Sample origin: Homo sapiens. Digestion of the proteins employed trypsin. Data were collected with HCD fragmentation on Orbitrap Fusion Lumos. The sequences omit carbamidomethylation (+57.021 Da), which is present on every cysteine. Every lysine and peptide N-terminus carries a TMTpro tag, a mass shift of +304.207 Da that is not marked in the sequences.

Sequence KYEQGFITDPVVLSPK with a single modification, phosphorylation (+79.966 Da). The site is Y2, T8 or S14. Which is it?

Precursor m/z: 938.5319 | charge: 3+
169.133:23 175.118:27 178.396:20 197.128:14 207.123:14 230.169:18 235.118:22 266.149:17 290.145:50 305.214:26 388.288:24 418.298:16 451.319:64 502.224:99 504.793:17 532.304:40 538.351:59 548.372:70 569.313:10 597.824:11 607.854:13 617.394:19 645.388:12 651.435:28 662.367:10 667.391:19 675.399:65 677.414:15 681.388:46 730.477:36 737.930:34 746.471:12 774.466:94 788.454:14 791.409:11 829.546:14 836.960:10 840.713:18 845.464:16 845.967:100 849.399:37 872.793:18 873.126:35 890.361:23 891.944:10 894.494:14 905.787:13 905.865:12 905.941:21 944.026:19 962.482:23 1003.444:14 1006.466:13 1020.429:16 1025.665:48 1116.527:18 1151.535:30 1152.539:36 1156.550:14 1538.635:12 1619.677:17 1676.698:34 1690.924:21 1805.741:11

A modification at S14 accounts for b9++ at 845.967, b11++ at 944.026 and b9 at 1690.924, whereas one at T8 does not. With the modification on S14 there is a fit to b6++ at 681.388, b7++ at 737.930 and b9++ at 845.967; with it on Y2 there is not. The site is S14, and the peptide is written KYEQGFITDPVVLS[Phospho]PK.

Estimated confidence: firm
Identified fragments: 305.214 is tag ion | 451.319 is y1 | 504.793 is y6-H2O++ | 548.372 is y2 | 607.854 is b5++ | 617.394 is y3-H3PO4 | 681.388 is b6++ | 730.477 is y4-H3PO4 | 737.930 is b7++ | 788.454 is b8++ | 829.546 is y5-H3PO4 | 836.960 is b9-H2O++ | 845.967 is b9++ | 894.494 is b10++ | 905.865 is prec-H3PO4+++ | 944.026 is b11++ | 1025.665 is y7-H3PO4 | 1690.924 is b9